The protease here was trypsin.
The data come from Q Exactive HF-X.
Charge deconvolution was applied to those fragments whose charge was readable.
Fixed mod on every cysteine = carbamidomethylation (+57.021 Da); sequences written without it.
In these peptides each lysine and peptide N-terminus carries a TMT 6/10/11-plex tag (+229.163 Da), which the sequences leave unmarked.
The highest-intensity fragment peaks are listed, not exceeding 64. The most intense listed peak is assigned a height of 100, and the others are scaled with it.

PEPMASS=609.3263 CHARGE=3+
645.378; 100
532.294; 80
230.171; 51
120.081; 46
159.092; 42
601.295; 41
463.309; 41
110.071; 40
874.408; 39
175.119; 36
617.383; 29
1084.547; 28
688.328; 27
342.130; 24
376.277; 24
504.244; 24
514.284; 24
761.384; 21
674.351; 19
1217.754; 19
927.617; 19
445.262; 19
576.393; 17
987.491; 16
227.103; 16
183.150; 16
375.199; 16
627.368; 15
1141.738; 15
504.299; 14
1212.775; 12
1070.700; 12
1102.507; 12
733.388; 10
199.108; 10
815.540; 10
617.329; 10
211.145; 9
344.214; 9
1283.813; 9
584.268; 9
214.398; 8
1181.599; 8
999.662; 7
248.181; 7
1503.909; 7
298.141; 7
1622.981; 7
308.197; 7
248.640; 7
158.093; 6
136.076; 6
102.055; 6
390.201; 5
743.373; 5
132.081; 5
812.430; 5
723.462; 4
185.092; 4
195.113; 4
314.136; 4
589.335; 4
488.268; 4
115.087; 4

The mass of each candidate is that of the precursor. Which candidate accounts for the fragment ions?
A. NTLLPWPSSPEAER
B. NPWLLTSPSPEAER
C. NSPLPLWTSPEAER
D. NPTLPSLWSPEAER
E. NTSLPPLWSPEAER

E, which is NTSLPPLWSPEAER. Per candidate, the matched b and y ions number 7 for A, 6 for B, 6 for C, 8 for D and 13 for E.

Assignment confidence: 0.99
Ions assigned: 175.12 -> y1, 375.20 -> y3, 504.24 -> y4, 601.30 -> y5, 688.33 -> y6, 874.41 -> y7, 987.49 -> y8, 1084.55 -> y9, 1181.60 -> y10, 344.21 -> b1, 445.26 -> b2, 532.29 -> b3, 645.38 -> b4, 158.09 -> y1-NH3, 584.27 -> y5-NH3, 514.28 -> b3-H2O, 627.37 -> b4-H2O, 504.30 -> a3, 617.38 -> a4, 183.15 -> int. LP-CO, 185.09 -> int. SP, 195.11 -> int. PP, 199.11 -> int. PE-CO, 211.15 -> int. LP, 227.10 -> int. PE, 298.14 -> int. PEA, 308.20 -> int. LPP, 314.14 -> int. SPE, 102.06 -> E immonium, 159.09 -> W immonium, 230.17 -> intact tag